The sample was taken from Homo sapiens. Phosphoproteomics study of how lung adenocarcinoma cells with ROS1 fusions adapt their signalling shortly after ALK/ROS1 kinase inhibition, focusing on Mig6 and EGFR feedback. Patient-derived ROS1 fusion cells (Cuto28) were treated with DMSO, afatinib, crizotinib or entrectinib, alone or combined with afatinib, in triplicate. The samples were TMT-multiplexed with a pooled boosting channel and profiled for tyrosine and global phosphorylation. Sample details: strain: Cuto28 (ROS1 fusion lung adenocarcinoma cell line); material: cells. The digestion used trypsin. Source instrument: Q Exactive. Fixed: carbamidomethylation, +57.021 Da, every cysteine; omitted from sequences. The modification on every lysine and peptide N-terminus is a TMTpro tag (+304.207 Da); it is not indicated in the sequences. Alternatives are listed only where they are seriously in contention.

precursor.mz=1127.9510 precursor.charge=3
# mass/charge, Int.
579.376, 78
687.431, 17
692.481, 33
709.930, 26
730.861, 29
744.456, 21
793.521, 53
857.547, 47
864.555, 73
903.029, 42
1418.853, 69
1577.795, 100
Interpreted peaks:
y2 +QK: 579.376
y4 +TL: 793.521
y5 +A: 864.555
y11: 1418.853
y11 2+: 709.930
y15 2+: 903.029
b4: 687.431
b5 +G: 744.456
b6 +I: 857.547
b12: 1577.795
Call: IPTAGIY[Phospho]GASYVPFAAPATATIATLQK, 0.50; alternatively IPTAGIYGASY[Phospho]VPFAAPATATIATLQK, 0.30; alternatively IPTAGIYGAS[Phospho]YVPFAAPATATIATLQK, 0.05
The site of the modification is ambiguous.